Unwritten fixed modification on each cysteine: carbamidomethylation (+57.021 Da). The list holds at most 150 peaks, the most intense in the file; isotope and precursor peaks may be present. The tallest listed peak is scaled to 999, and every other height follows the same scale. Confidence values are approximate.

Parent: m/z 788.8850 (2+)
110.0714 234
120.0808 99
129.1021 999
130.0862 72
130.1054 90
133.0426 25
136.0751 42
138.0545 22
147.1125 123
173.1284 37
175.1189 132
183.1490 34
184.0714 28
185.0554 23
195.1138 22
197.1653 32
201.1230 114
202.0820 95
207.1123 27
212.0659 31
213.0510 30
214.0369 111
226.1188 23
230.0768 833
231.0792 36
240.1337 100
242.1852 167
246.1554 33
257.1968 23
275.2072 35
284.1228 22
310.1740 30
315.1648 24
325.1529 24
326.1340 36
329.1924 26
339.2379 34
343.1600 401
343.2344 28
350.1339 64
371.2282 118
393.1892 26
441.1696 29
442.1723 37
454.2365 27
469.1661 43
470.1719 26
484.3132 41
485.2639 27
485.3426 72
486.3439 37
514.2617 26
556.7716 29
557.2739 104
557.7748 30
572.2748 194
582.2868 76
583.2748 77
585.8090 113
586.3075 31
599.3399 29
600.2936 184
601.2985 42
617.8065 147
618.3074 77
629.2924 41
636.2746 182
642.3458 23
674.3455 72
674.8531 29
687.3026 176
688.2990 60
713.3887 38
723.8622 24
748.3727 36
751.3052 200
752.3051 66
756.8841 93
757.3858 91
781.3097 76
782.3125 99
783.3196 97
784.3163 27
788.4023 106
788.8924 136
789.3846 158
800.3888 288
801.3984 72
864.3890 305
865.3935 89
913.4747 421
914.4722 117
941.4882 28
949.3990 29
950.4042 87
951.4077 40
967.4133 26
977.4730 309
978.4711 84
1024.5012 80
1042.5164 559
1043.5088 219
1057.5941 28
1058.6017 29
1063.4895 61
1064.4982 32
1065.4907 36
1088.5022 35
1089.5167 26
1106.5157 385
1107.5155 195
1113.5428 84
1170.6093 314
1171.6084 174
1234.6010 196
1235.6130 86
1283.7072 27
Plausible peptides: {"NDIKELLDNEM[Oxidation]AR": "very strong"}
Chemical formula: C64H109N19O25S; Theoretical neutral mass: 1575.7563 Da; Error: -0.5 ppm; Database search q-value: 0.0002; Source protein: C-type lectin domain-containing protein (DPMN_120868, A0A9D4GPR0); Protein positions: 129-141; Neutral mass: 1575.755 Da
Matched peaks: 175.1189 -> y1, 202.0820 -> a2, 212.0659 -> b2-H2O, 213.0510 -> b2-NH3, 230.0768 -> b2, 231.0792 -> b2 iso1, 246.1554 -> y2, 315.1648 -> a3, 325.1529 -> b3-H2O, 326.1340 -> b3-NH3, 329.1924 -> y3-CH4SO, 343.1600 -> b3, 371.2282 -> IKE internal, 393.1892 -> y3, 454.2365 -> b4-NH3, 484.3132 -> IKEL internal, 572.2748 -> y5-CH4SO, 582.2868 -> b5-H2O, 583.2748 -> b5-NH3, 585.8090 -> y10-CH4SO++, 586.3075 -> y10-CH4SO++ iso1, 600.2936 -> b5, 601.2985 -> b5 iso1, 617.8065 -> y10++, 618.3074 -> y10++ iso1, 636.2746 -> y5, 642.3458 -> y11-CH4SO++, 674.3455 -> y11++, 674.8531 -> y11++ iso1, 687.3026 -> y6-CH4SO, 713.3887 -> b6, 751.3052 -> y6, 752.3051 -> y6 iso1, 756.8841 -> p-CH4SO++, 757.3858 -> p-CH4SO++ iso1, 800.3888 -> y7-CH4SO, 801.3984 -> y7-CH4SO iso1, 864.3890 -> y7, 865.3935 -> y7 iso1, 913.4747 -> y8-CH4SO, 914.4722 -> y8-CH4SO iso1, 941.4882 -> b8, 977.4730 -> y8, 978.4711 -> y8 iso1, 1042.5164 -> y9-CH4SO, 1088.5022 -> y9-H2O, 1106.5157 -> y9, 1107.5155 -> y9 iso1, 1170.6093 -> y10-CH4SO, 1171.6084 -> y10-CH4SO iso1, 1234.6010 -> y10, 1235.6130 -> y10 iso1

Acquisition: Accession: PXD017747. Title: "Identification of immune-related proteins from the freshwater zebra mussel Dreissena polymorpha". The origin of the sample is Dreissena polymorpha. Cleaved with trypsin. Analysis was carried out on Q Exactive HF.